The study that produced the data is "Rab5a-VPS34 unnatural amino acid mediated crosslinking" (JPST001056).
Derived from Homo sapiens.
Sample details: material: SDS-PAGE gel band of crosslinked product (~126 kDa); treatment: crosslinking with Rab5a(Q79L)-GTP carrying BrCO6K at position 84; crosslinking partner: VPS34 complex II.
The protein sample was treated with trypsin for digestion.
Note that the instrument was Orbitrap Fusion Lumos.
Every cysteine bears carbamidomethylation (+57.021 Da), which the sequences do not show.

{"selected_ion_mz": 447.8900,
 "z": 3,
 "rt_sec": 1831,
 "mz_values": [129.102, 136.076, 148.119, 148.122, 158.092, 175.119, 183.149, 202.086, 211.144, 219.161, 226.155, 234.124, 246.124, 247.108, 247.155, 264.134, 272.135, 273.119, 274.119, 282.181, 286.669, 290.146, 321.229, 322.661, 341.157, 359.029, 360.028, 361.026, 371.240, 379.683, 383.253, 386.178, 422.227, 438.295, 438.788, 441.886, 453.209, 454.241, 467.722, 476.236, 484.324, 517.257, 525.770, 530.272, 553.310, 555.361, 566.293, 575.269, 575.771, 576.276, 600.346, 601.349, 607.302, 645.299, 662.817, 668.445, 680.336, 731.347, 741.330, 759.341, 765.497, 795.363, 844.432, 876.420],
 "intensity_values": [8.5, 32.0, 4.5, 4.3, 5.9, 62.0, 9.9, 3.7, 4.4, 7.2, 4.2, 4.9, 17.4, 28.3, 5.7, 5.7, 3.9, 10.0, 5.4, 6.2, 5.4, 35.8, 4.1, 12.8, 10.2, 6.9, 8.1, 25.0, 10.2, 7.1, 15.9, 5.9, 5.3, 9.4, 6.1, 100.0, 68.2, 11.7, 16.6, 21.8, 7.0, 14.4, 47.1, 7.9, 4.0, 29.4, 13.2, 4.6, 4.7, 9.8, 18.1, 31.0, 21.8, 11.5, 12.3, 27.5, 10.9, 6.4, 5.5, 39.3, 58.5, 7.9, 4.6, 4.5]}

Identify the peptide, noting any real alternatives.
{"QYVRDNLYDR": 0.99}

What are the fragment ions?
imm. Y 136.076, y1-17 158.092, y1 175.119, a2 264.134, y2-18 272.135, y2-17 273.119, b2-18 274.119, y2 290.146, b5-18^2 322.661, b6-18^2 379.683, internal-RDN 386.178, p-18^3 441.886, y3 453.209, y7-17^2 467.722, y7^2 476.236, y8-17^2 517.257, y8^2 525.770, b4-17 530.272, y4 566.293, b9-18^2 575.269, b9-18^2 13C 575.771, y9^2 607.302, b5-17 645.299, y5 680.336, b6-17 759.341, y6 795.363